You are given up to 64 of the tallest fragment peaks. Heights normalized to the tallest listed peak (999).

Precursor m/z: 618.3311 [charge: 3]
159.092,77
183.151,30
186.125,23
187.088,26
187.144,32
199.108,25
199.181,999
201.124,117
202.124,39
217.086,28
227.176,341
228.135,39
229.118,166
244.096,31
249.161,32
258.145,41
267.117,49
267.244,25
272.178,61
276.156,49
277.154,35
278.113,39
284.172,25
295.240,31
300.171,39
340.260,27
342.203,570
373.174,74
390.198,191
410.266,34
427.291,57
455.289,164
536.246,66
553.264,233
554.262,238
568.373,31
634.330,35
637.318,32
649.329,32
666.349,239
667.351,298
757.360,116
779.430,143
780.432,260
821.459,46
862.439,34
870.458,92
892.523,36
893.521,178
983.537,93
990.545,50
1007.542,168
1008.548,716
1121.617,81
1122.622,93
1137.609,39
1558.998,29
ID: IWSAQGNILLNEVMHK
Assignment confidence: 0.90
Next best: nothing close
PTMs: none
Chemical formula: C83H133N23O23S
Calculated mass: 1851.9665 Da
Precursor mass error: +2.7 ppm
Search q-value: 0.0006
Peaks accounted for: {"b7": 757.360, "b9": 983.537, "b8": 870.458, "Imm-W": 159.092, "a2": 272.178, "b2": 300.171, "y2": 284.172}

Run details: Sample details: organism: Plasmodium falciparum; strain: NF54; extract: streptavidin pull-down of biotinylated proteins; method: nanoLC-MS/MS Orbitrap Exploris 480 DDA positive mode. For digestion, trypsin was used. The spectra were recorded with HCD fragmentation.